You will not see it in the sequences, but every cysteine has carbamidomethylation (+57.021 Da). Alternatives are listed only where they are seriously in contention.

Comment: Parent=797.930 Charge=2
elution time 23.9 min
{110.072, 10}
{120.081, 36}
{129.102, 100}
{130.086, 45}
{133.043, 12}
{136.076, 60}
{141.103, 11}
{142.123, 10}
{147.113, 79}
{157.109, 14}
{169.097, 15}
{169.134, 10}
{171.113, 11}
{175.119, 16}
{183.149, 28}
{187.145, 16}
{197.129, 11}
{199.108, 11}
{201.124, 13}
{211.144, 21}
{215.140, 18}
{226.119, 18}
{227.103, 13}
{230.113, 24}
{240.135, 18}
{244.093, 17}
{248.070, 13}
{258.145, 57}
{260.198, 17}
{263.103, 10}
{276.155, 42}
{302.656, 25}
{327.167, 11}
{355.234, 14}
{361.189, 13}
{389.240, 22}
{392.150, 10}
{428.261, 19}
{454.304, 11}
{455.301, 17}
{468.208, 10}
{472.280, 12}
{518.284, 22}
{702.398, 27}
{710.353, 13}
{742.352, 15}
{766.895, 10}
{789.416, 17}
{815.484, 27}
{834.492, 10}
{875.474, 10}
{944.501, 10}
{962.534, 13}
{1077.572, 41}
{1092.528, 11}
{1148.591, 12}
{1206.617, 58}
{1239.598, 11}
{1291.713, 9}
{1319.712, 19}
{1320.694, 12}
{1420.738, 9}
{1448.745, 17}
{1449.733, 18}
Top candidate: RPYSVVLFDEIEK
Probability: 0.99
Formula: C74H115N17O22 | Share of listed intensity explained: 53% | Precursor neutral mass: 1593.845 Da
Peak annotations: 120.081 (F immonium), 129.102 (y1-H2O), 130.086 (y1-NH3), 136.076 (Y immonium), 147.113 (y1), 258.145 (y2-H2O), 263.103 (int(FD)), 276.155 (y2), 389.240 (y3), 518.284 (y4), 702.398 (b6), 789.416 (parent-NH3++), 815.484 (b7), 962.534 (b8), 1077.572 (b9), 1206.617 (b10), 1291.713 (a11), 1319.712 (b11), 1420.738 (y12-H2O), 1448.745 (b12)

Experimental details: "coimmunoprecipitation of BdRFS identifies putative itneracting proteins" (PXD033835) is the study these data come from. Species: Brachypodium distachyon. Recorded for this sample: material: leaf; health: healthy; extract: co-immunoprecipitation eluate, in-gel trypsin digest. Cleavage enzyme: trypsin. Instrument and fragmentation method: Q Exactive HF, HCD.